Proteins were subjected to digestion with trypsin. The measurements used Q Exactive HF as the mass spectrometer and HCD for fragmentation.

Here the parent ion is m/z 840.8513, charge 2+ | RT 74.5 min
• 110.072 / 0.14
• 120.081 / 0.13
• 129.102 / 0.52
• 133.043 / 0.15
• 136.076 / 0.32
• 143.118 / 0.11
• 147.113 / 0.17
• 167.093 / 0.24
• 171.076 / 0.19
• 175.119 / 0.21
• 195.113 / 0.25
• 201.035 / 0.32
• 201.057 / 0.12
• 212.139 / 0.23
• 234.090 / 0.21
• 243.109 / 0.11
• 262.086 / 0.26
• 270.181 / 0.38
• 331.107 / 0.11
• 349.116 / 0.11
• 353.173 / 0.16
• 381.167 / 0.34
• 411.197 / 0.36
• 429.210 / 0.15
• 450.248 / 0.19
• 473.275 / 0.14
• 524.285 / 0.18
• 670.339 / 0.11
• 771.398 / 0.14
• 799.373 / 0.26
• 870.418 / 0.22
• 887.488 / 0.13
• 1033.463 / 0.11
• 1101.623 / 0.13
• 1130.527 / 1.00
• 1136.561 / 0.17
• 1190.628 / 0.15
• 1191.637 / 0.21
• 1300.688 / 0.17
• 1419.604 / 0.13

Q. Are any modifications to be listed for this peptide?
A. Yes, carbamidomethylation on C1.

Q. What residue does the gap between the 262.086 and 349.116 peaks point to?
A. Gap 87.030: serine (S), residue mass 87.032.

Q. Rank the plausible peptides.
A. C[Carbamidomethyl]TSSDPYAGYEGAFR (very strong, 99%)

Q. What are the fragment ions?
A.
120.08  immonium F
133.04  a1
136.08  immonium Y
175.12  y1
234.09  a2
262.09  b2
331.11  b3-H2O
349.12  b3
450.25  y4
799.37  y7
870.42  y8
1033.46  y9
1130.53  y10
1419.60  y13

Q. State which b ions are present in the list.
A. b2 and b3.

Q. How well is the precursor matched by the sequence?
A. theoretical_mz=840.8516; error=-0.3 ppm.

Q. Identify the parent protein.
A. phosphoacetylglucosamine mutase (GEV33_005159, A0A8J6HNS6), residues 105 to 119.